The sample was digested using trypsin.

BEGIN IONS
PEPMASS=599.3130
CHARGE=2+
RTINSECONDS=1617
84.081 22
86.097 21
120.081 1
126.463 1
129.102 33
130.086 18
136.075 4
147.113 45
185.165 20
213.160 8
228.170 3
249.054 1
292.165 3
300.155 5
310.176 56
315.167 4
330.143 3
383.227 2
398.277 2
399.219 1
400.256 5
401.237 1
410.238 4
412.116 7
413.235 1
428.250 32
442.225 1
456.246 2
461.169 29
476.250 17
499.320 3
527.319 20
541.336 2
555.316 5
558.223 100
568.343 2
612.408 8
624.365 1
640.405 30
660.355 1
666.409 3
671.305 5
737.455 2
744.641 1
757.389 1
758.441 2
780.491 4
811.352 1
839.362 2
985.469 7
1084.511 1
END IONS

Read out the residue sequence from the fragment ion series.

Neutral mass 1196.611 Da (precursor m/z 599.3130, 2+).

y series read C-terminus first; origin at water plus a proton (19.018):
y1 147.113: +128.095 = K
y2 310.176: +163.063 = Y
y3 461.169: +150.993 = C(+47.98)
y4 558.223: +97.054 = P
y5 671.305: +113.082 = L/I
y 985.469: +314.164 = a mass that would fit K + W
From: last y ion; to: whole peptide (MH+); difference: 212.15 = a mass that would fit L/I + V

b series, read from the N-terminus, beginning at a proton (1.007):
b2 213.160: +212.153 = a mass that would fit L/I + V
b4 398.277: +185.117 = a mass that would fit G + K
b5 527.319: +129.042 = E
b6 640.405: +113.086 = L/I
b7 737.455: +97.050 = P
(MH+ - H2O) less the final b ion: 442.15 = a gap, left open

Reading, N- to C-terminus: [212.153][185.117]ELPC[Trioxidation]YK (unresolved stretches are given as masses). Any L could be I.

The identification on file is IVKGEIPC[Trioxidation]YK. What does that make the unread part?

Gap 212.153 -> IV (212.152)
Gap 185.117 -> KG (185.116)
Its calculated mass is 1196.611 Da, and the precursor gives 1196.611.

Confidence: 90%
Fragment annotation:
- 84.081: imm K-17
- 86.097: imm L/I
- 129.102: y1-18
- 130.086: y1-17
- 136.075: imm Y
- 147.113: y1
- 185.165: a2
- 213.160: b2
- 228.170: int(VK)
- 249.054: int(PC[Trioxidation])
- 292.165: y2-18
- 300.155: int(GEI)
- 310.176: y2
- 315.167: int(KGE)
- 398.277: b4
- 412.116: int(PC[Trioxidation]Y)
- 428.250: int(KGEI)
- 461.169: y3
- 499.320: a5
- 527.319: b5
- 558.223: y4
- 612.408: a6
- 640.405: b6
- 671.305: y5
- 737.455: b7
- 839.362: y7-18
- 985.469: y8